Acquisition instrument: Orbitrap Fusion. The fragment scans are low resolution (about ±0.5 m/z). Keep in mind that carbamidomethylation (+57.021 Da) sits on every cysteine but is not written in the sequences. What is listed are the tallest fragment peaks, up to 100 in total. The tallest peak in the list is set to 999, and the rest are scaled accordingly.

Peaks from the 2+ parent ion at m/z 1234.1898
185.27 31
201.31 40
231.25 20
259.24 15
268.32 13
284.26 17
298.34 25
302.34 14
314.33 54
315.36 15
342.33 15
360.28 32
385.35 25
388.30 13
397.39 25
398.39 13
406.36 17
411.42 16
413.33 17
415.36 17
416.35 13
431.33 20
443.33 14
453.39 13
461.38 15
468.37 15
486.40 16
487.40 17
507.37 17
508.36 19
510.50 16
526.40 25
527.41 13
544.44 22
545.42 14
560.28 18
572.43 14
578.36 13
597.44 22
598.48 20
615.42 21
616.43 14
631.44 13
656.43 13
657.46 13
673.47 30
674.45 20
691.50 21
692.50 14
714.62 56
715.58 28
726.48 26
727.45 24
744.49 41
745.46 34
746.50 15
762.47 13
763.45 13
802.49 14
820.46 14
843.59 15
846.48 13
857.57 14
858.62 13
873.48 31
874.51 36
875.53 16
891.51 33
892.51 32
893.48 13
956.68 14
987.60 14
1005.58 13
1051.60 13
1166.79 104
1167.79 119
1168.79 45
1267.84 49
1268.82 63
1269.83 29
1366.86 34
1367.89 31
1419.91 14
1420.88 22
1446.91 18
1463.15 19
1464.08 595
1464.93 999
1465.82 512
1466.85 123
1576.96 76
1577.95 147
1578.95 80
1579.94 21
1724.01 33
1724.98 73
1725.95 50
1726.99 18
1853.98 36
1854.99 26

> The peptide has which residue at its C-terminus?
R (arginine).

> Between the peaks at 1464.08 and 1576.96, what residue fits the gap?
Spacing 112.88 -> leucine or isoleucine (L/I), residue mass 113.08.

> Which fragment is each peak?
- y13, 1464.08
- y10, 1166.79
- y14, 1576.96
- y6, 714.62
- b3, 314.33
- y11, 1267.84
- b7, 744.49
- b2, 201.31
- b8-NH3, 874.51
- y12, 1366.86
- b8, 891.51
- y15, 1724.01
- y12 13C, 1367.89
- y1, 185.27
- b8-H2O, 873.48
- y6 13C, 715.58
- b7-H2O, 726.48
- y2, 298.34
- b4, 385.35
- b6-H2O, 597.44
- b6, 615.42
- b8-NH3 13C, 875.53

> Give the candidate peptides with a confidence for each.
AELATEEFLPVTPILEGFVILR(+10)
Match confidence: 99%

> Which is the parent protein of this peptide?
26S proteasome non-ATPase regulatory subunit 2 (PSMD2, Q13200), residues 880 to 901.

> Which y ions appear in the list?
y1, y2, y6, y10, y11, y12, y13, y14 and y15.

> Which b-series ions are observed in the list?
b2, b3, b4, b6, b7 and b8.

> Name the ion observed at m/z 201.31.
The ion b2 gives the peak at m/z 201.31; it corresponds to the first 2 residues (AE), charge 1+.